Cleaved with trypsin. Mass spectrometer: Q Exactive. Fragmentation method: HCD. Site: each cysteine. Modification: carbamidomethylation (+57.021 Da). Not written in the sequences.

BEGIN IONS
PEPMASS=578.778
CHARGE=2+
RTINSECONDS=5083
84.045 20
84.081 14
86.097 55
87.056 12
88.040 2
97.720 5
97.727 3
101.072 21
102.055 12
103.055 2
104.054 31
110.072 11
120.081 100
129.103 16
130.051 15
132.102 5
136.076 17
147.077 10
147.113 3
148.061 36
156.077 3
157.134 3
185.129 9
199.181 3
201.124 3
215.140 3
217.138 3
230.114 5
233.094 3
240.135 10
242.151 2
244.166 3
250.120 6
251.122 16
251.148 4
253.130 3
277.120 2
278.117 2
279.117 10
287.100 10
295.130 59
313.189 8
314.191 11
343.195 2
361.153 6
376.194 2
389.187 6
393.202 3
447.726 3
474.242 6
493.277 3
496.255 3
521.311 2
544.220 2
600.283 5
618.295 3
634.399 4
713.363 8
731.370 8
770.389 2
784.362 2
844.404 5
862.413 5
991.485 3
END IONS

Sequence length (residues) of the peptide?
Its length is 9 residues.

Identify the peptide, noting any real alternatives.
EKMTQIMFE (0.98)

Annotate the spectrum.
immonium E-H2O 84.045 | immonium K-NH3 84.081 | immonium L/I 86.097 | immonium Q 101.072 | a1 102.055 | immonium M 104.054 | immonium F 120.081 | y1-H2O 130.051 | y1 148.061 | int(TQ) 230.114 | b2-H2O 240.135 | int(QI) 242.151 | int(MF-CO) 251.122 | y2-H2O 277.120 | int(MF) 279.117 | y2 295.130 | int(MTQ) 361.153 | b3 389.187 | int(MTQI) 474.242 | b5-H2O 600.283 | b5 618.295 | b6-H2O 713.363 | b6 731.370 | b7-H2O 844.404 | b7 862.413 | b8-H2O 991.485